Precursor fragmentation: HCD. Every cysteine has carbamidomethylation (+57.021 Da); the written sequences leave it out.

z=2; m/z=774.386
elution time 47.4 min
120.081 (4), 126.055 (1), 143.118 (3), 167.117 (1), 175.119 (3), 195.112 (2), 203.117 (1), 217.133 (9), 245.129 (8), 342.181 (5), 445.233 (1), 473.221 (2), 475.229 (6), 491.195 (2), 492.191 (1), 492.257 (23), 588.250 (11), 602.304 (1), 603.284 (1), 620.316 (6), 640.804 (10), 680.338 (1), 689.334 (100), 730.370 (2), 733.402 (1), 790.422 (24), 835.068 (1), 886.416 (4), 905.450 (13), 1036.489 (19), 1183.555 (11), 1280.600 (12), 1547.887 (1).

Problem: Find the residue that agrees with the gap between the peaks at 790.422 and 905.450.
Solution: A difference of 115.028 is observed; it matches aspartate (D), residue mass 115.027.

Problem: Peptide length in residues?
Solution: It has 14 residues.

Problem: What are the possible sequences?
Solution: AVPPFMDGLQPGYR
Chance of being right: 99%

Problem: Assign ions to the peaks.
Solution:
y1 175.119
y4 492.257
y5 620.316
y6 733.402
y7 790.422
y8 905.450
y9 1036.489
y10 1183.555
y11 1280.600
y11^2 640.804
y12^2 689.334
y4-17 475.229
y5-17 603.284
a2 143.118
int PP-28 167.117
int PP 195.112
int PF-28 217.133
int PF 245.129
int PPF 342.181
int PPFM 473.221
int PFMD 491.195
int PPFMD 588.250
immonium F 120.081